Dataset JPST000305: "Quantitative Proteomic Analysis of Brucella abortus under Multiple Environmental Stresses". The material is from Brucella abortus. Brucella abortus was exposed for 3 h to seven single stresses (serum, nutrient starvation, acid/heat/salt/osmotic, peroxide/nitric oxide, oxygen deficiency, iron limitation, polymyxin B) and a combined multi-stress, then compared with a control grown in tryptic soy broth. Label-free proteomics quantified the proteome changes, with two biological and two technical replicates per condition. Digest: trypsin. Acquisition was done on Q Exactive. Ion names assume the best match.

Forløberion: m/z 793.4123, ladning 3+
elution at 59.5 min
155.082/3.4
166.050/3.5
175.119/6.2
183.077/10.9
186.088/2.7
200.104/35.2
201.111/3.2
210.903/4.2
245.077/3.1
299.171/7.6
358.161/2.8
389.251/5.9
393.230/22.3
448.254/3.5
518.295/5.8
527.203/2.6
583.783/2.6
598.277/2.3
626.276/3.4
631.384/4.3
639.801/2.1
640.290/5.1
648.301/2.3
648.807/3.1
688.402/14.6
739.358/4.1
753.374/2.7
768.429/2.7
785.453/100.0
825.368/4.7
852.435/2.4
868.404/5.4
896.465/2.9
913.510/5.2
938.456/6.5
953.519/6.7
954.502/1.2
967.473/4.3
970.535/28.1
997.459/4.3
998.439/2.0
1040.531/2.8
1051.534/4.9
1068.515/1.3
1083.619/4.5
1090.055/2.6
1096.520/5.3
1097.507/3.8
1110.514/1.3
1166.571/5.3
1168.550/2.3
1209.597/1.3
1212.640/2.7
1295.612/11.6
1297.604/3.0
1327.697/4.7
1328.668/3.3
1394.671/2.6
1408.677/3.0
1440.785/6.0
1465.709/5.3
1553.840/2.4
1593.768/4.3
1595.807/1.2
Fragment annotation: 175.12 (y1 +R), 389.25 (y3 +TI), 518.30 (y4 +E), 631.38 (y5 +L), 688.40 (y6 +G), 785.45 (y7 +P), 393.23 (y7^2), 913.51 (y8 +Q), 970.54 (y9 +G), 1083.62 (y10 +L), 1212.64 (y11 +E), 1327.70 (y12 +D), 1440.79 (y13 +L), 1553.84 (y14 +I), 1040.53 (y18^2), 1090.06 (y19^2 +V), 200.10 (b2 +AQ), 299.17 (b3 +V), 825.37 (b7), 938.46 (b8 +I), 1051.53 (b9 +L), 1166.57 (b10 +D), 583.78 (b10^2), 1295.61 (b11 +E), 648.30 (b11^2), 1408.68 (b12 +L), 1465.71 (b13 +G), 1593.77 (b14 +Q), 768.43 (y7-17), 448.25 (y8-18^2), 953.52 (y9-17), 183.08 (b2-17), 639.80 (b11-17^2), 155.08 (internal-PG), 186.09 (internal-GQ), 245.08 (internal-DE), 358.16 (internal-LDE), 527.20 (internal-TC[+57.0215]QH), 648.81 (b11^2 13C)
First choice: AQVTC[+57.0215]QHILDELGQPGLETIR
Certainty: 0.99
Lower-ranked matches: none
Modifications: carbamidomethylation on C5
Formula: C101H168N30O34S
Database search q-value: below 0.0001